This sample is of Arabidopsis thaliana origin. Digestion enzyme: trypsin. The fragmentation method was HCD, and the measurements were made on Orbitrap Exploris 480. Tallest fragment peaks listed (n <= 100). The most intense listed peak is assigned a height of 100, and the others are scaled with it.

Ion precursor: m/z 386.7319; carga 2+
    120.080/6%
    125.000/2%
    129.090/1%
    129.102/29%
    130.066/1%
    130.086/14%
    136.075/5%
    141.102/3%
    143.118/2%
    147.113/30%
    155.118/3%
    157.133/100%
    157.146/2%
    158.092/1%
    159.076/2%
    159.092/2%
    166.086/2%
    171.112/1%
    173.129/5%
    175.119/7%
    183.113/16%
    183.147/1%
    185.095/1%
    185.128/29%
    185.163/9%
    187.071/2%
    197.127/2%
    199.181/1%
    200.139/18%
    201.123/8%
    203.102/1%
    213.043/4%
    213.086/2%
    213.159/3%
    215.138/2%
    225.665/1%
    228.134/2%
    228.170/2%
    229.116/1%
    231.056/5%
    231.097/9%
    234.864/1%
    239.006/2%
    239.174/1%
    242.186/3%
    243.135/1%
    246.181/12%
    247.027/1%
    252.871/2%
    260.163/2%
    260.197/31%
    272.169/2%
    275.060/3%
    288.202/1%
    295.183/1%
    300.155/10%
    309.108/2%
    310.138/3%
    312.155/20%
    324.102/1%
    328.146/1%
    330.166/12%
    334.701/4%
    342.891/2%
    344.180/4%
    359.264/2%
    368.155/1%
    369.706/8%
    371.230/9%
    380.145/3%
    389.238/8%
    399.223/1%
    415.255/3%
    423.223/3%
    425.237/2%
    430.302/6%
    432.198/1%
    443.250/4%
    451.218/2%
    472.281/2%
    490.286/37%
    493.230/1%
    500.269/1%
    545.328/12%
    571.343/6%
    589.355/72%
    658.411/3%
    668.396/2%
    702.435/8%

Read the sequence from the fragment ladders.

Neutral mass 771.449 Da (precursor m/z 386.7319, 2+).

y ladder from the C-terminus, baseline water + proton = 19.018:
y1 147.113: +128.095 = K
y2 246.181: +99.068 = V
y3 359.264: +113.083 = L/I
y4 430.302: +71.038 = A
y5 545.328: +115.026 = D
y6 658.411: +113.083 = L/I
MH+ - last y ion: 114.05 = N

The matching peptide is NLDAIVK; 771.449 Da is its calculated mass. The steps do not tell L from I, so the letters chosen there are not shown by the ladders.

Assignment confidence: 0.98
Peak annotations: 147.113 [y1]; 246.181 [y2]; 359.264 [y3]; 430.302 [y4]; 545.328 [y5]; 658.411 [y6]; 228.134 [b2]; 129.102 [y1-H2O]; 130.086 [y1-NH3]; 228.170 [y2-H2O]; 200.139 [a2]